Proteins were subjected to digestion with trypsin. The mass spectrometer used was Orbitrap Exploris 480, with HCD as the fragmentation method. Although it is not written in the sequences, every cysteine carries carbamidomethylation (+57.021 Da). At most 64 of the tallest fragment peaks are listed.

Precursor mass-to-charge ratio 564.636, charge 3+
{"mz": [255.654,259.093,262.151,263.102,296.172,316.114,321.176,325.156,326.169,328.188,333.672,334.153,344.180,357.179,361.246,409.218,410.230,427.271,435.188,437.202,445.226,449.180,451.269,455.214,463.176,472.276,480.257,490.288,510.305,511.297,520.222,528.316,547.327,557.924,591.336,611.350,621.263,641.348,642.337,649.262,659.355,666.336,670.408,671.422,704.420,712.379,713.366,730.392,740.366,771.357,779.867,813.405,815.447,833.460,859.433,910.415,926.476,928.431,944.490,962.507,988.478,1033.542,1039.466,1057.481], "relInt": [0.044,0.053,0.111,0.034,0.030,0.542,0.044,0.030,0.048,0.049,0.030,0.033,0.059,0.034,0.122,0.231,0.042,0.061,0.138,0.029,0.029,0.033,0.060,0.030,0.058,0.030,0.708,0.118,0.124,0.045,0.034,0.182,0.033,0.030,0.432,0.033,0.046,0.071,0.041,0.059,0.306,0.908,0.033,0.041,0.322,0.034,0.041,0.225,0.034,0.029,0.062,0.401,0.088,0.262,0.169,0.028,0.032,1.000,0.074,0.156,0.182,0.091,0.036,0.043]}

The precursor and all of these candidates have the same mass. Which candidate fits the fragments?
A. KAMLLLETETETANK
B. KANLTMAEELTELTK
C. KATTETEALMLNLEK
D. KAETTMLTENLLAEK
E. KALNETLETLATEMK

B, i.e. KANLTMAEELTELTK. b and y ions matched: 0 for A, 15 for B, 0 for C, 0 for D and 1 for E.

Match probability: 99%
Peak assignments:
* 361.246 = y3
* 490.288 = y4
* 591.336 = y5
* 296.172 = y5^2+
* 704.420 = y6
* 833.460 = y7
* 962.507 = y8
* 1033.542 = y9
* 427.271 = b4
* 528.316 = b5
* 659.355 = b6
* 730.392 = b7
* 859.433 = b8
* 988.478 = b9
* 666.336 = b12^2+
* 472.276 = y4-H2O
* 815.447 = y7-H2O
* 944.490 = y8-H2O
* 510.305 = b5-H2O
* 255.654 = b5-H2O^2+
* 641.348 = b6-H2O
* 321.176 = b6-H2O^2+
* 712.379 = b7-H2O
* 713.366 = b7-NH3
* 259.093 = int. EE
* 326.169 = int. ELT-H2O
* 344.180 = int. ELT
Probable second peptide in the scan: AEDFWAFSR [z=2] - y2 262.151, b3 316.114, y3 409.218, y4 480.257, b5 649.262, y6 813.405, y7 928.431, y8 1057.481